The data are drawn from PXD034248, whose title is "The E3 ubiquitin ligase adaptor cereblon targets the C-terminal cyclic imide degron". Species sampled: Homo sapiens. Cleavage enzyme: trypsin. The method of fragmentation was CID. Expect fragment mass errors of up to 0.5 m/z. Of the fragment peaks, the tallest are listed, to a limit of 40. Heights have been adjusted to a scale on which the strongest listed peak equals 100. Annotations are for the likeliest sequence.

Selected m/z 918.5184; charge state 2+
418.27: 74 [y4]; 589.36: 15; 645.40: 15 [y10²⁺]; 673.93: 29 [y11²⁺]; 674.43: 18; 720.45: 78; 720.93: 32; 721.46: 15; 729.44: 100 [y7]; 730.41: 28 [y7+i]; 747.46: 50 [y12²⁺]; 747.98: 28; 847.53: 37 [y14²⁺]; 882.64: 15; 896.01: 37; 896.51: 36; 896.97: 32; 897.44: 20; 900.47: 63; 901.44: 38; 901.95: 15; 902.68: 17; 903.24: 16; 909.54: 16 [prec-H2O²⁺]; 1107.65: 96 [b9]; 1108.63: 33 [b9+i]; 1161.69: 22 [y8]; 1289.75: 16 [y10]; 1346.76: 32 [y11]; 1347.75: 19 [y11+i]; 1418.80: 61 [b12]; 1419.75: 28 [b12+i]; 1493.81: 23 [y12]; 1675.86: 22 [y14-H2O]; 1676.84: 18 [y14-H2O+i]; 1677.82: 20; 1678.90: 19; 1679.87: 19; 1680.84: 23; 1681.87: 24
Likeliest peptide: AASIFGGAK(tmtpro)PVDTAAR (99%)
Mass error: -0.2 ppm
Bonds covered: 7 of 15
Protein: Eukaryotic translation initiation factor 4B (EIF4B, P23588)
Measured neutral mass: 1835.022 Da
Residues whose order the peaks leave open: S3-I4, G7-A8, P10-D12, T13-R16